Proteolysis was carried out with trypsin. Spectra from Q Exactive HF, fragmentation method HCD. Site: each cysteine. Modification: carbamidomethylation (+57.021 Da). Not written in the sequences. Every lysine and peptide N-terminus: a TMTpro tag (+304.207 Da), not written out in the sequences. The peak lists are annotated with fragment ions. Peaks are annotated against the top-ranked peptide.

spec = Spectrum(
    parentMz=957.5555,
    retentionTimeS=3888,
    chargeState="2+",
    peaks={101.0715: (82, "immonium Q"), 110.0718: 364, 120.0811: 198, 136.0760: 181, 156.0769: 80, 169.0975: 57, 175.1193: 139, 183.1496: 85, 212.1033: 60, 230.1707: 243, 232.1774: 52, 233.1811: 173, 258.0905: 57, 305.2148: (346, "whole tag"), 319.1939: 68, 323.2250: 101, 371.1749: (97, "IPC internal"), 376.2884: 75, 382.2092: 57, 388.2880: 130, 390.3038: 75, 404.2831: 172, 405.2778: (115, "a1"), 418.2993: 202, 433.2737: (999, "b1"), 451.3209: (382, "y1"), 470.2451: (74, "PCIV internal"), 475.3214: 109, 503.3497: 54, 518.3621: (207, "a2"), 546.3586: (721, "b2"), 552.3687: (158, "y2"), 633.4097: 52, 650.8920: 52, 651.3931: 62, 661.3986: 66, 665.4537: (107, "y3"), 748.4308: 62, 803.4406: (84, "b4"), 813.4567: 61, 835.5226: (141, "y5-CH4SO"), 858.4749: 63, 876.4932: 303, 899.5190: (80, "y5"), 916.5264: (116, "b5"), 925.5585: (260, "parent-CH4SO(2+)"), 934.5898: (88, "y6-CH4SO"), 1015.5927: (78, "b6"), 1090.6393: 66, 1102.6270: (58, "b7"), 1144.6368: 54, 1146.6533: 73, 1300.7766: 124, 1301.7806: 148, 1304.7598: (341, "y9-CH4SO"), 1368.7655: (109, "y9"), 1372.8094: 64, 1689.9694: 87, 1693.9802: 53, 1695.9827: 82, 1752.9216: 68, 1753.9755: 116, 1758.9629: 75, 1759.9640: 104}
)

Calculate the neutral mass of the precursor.
The neutral mass is 1913.096 Da, from (m/z − 1.00728) × 2.

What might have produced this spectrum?
QIPCIVSM[+15.9949]LTK
Posterior probability: 99%
Lower-ranked matches: -

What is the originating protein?
Caspase-3 (CASP3, P42574), residues 261 to 271.

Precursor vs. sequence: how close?
That is an error of -0.6 ppm, since the calculated m/z is 957.5560.